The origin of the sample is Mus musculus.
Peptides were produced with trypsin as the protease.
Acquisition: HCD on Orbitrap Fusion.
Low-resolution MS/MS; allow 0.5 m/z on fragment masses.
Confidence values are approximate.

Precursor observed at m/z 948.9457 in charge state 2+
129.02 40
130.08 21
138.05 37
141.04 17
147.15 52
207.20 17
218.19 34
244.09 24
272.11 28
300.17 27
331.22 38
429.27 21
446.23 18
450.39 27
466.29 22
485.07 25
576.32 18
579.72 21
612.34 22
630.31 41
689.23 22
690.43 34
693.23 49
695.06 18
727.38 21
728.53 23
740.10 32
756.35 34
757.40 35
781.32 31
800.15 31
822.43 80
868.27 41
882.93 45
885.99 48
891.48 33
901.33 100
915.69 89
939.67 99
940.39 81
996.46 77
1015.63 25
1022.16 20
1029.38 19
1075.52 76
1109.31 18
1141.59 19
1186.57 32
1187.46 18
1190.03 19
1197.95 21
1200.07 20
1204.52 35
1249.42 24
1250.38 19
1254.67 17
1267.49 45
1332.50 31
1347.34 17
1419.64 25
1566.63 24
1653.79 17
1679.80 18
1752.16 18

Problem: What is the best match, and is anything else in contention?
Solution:
1. KDSFSQESSPSSPSDLAK 99%

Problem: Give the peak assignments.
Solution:
y1-H2O 129.02
y1 147.15
y2 218.19
b2 244.09
y3 331.22
y4-NH3 429.27
y4 446.23
y6-H2O 612.34
y6 630.31
b6 693.23
b7 822.43
y9 901.33
p-H2O++ 939.67
b9 996.46
y11 1075.52
y12 1204.52
b12 1267.49
y13 1332.50
y14 1419.64
b15 or y15 1566.63
y16 1653.79
b16 1679.80